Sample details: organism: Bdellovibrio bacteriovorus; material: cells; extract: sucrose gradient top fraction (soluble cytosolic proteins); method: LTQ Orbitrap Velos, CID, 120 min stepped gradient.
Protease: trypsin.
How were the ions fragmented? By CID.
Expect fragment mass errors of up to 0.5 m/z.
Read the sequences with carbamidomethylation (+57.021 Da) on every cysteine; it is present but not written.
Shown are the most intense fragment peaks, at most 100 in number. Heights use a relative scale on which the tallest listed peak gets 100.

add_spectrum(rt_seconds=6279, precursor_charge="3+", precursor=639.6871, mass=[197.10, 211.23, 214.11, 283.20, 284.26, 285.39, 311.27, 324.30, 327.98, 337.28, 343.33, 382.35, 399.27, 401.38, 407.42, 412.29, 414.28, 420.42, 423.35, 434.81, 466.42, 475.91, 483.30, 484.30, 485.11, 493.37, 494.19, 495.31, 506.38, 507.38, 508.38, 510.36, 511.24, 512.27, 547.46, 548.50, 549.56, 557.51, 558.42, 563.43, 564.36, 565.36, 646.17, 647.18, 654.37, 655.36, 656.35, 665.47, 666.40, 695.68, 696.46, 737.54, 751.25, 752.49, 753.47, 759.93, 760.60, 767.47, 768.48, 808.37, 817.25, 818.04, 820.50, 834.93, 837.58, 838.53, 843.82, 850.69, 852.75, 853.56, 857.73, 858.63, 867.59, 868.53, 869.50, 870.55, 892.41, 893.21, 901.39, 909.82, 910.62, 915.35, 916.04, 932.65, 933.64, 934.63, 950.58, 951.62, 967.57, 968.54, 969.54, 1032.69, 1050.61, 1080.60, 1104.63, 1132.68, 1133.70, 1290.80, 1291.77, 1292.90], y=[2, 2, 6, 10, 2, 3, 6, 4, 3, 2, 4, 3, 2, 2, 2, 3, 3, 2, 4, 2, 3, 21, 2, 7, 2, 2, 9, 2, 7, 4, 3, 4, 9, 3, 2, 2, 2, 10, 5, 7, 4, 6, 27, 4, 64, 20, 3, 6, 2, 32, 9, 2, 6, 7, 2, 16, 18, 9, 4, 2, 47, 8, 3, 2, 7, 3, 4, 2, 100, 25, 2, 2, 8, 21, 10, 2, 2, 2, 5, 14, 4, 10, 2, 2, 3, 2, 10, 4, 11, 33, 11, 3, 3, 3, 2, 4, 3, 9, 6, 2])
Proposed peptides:
1. VNANEVPLIVTIPHSGEK | 0.99
Modifications: none | Formula: C85H141N23O27 | Calculated mass: 1916.0367 Da | Error: +1.4 ppm | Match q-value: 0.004 | Protein match: Putative formiminoglutamase (Bd1603, Q6MMM4) | Location: 16-33 | Species: Bdellovibrio bacteriovorus | Precursor neutral mass: 1916.039 Da | Specificity: one end was not made by the enzyme
Assignments: 557.51 [y5]; 654.37 [y6]; 767.47 [y7]; 868.53 [y8]; 434.81 [y8^2]; 967.57 [y9]; 484.30 [y9^2]; 1080.60 [y10]; 1290.80 [y12]; 646.17 [y12^2]; 695.68 [y13^2]; 759.93 [y14^2]; 817.25 [y15^2]; 852.75 [y16^2]; 909.82 [y17^2]; 214.11 [b2]; 399.27 [b4]; 837.58 [b8]; 950.58 [b9]; 510.36 [b5-H2O]; 511.24 [b5-NH3]; 820.50 [b8-NH3]; 1132.68 [b11-H2O]; 512.27 [b5-NH3 iso1]; 558.42 [y5 iso1]; 655.36 [y6 iso1]; 768.48 [y7 iso1]; 838.53 [b8 iso1]; 869.50 [y8 iso1]; 951.62 [b9 iso1]; 1291.77 [y12 iso1]